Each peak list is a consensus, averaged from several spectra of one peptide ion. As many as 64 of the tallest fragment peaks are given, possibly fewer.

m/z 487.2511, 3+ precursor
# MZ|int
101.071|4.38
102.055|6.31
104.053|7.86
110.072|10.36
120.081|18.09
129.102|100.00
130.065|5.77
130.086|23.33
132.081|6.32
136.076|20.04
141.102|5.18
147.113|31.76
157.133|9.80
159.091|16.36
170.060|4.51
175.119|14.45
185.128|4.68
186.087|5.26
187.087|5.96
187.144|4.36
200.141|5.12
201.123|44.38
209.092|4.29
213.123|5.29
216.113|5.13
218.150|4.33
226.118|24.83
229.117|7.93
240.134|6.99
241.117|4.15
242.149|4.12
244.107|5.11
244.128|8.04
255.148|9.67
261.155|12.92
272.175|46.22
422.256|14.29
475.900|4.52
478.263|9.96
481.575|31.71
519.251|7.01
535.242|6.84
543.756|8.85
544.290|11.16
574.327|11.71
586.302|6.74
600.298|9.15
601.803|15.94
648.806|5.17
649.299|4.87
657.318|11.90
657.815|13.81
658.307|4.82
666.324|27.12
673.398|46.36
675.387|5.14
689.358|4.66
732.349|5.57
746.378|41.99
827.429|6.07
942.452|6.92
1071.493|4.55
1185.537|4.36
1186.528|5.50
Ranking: {"KEDN[Deamidated]ELREALNK": "very high, 99%"}
Theoretical neutral mass: 1458.7314 Da
Bonds covered: 7 of 11
Source protein: Histidine-binding periplasmic protein (hisJ, P0AEU0)
Protein's organism: Escherichia coli
Order taken from the database: N4-E5, L6-A9
Fragment matches:
imm E: 102.06
y1-18: 129.10
y1-17: 130.09
y1: 147.11
b3^2+: 187.09
b2-18: 240.13
b2-17: 241.12
y2-17: 244.13
y2: 261.16
y7^2+: 422.26
y8-17^2+: 478.26
parent-17^3+: 481.58
b9-17^2+: 535.24
b9^2+: 543.76
y9^2+: 544.29
b10^2+: 600.30
y10^2+: 601.80
b11-17^2+: 648.81
b11-17^2+ 13C: 649.30
b11^2+: 657.32
y11-17^2+: 657.82
y11-17^2+ 13C: 658.31
y11^2+: 666.32

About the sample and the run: Species: Escherichia coli. Fragmentation: HCD.